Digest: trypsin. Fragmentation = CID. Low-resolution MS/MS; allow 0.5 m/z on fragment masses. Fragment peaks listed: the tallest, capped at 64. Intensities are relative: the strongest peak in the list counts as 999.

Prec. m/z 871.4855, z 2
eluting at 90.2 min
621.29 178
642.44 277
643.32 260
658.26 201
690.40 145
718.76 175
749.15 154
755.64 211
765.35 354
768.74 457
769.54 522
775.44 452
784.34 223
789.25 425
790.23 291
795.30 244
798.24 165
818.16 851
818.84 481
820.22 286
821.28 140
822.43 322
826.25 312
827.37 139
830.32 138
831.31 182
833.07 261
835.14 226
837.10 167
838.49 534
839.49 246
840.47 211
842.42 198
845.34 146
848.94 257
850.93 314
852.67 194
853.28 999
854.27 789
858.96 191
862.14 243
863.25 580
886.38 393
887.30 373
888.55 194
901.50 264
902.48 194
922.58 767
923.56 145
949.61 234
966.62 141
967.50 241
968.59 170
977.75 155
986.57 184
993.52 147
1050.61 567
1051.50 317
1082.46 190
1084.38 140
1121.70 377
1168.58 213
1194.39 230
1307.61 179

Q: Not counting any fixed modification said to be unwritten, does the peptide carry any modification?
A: Nope.

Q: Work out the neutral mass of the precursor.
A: Take the m/z, subtract 1.00728, multiply what remains by 2, and you get 1740.956 Da.

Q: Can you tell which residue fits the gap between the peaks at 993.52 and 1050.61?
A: A gap of 57.09 fits glycine (G), residue mass 57.02.

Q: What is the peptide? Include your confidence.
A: VAYSSLAGAFGGLILFR
Estimated confidence: 99%

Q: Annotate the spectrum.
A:
621.29: b6
775.44: y7
822.43: y16^2+
922.58: y8
923.56: y8 13C
967.50: b10
968.59: b10 13C
993.52: y9
1050.61: y10
1051.50: y10 13C
1121.70: y11
1307.61: b14

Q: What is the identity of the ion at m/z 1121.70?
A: The ion observed at m/z 1121.70 is y11. It represents the last 11 residues (AGAFGGLILFR), charge 1+.

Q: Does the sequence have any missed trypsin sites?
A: None were missed.